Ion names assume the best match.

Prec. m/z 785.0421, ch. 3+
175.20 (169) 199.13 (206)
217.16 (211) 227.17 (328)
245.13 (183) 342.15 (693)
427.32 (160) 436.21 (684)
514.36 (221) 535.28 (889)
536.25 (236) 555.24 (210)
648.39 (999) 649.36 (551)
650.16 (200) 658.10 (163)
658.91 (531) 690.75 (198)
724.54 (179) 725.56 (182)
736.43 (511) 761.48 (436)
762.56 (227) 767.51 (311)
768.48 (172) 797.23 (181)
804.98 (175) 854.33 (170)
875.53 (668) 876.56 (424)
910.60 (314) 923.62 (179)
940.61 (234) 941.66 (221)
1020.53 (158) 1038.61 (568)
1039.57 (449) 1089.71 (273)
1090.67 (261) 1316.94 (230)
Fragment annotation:
175.20,y1
199.13,b2-H2O
217.16,b2
436.21,y3
514.36,b5-H3PO4
535.28,y4
536.25,y4 M+1
648.39,y5
649.36,y5 M+1
690.75,b12++ or b13-H3PO4++
761.48,y6
762.56,y6 M+1
797.23,b14++ or b7
875.53,y7
876.56,y7 M+1
940.61,b9-H3PO4
1020.53,b9-H2O
1038.61,b9
1039.57,b9 M+1
1089.71,y9
Putative peptide: SEDS(ph)IKGLQPEDVNLLVTC(cam)R [fairly confident]; S(ph)EDSIKGLQPEDVNLLVTC(cam)R [doubtful]
Modifications: phosphorylation on S4 and carbamidomethylation on C19
Molecular formula: C95H162N27O38PS
Error: +0.5 ppm
Cleavages seen: 9 of 19
Observed mass: 2352.104 Da
Residues whose order the peaks leave open: S1-E2, D3-Q9, P10-E11, D12-V13, T18-C19

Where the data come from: Sample species: Homo sapiens. MS instrument: Orbitrap Fusion Lumos. MS2 resolution: low (0.5 m/z tolerance).